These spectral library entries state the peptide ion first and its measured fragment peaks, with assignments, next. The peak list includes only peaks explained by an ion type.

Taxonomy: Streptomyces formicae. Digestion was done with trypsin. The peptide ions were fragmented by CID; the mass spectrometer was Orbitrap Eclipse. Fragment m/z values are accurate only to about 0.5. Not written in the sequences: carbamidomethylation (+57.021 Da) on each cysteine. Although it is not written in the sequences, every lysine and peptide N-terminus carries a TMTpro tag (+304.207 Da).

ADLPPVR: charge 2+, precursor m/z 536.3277
m/z 897.55 intensidad 7 b_6
m/z 798.44 intensidad 5 b_5
m/z 604.36 intensidad 11 b_3
m/z 582.38 intensidad 7 y_5 iso1
m/z 581.40 intensidad 91 y_5
m/z 527.27 intensidad 18 parent-H2O++
m/z 491.28 intensidad 100 b_2
m/z 468.28 intensidad 7 y_4
m/z 451.32 intensidad 12 y_4-NH3
P(correct): 0.85

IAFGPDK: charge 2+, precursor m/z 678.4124
m/z 939.60 intensidad 21 y_6 iso1
m/z 938.56 intensidad 100 y_6
m/z 906.54 intensidad 29 b_6 iso1
m/z 905.58 intensidad 69 b_6
m/z 867.52 intensidad 61 y_5
m/z 720.44 intensidad 65 y_4
m/z 693.38 intensidad 17 b_4
m/z 669.40 intensidad 35 parent-H2O++
m/z 663.46 intensidad 47 y_3
m/z 636.43 intensidad 63 b_3
m/z 489.37 intensidad 57 b_2
m/z 451.30 intensidad 89 y_1
m/z 418.29 intensidad 67 b_1
m/z 390.34 intensidad 22 a_1
P(correct): 0.99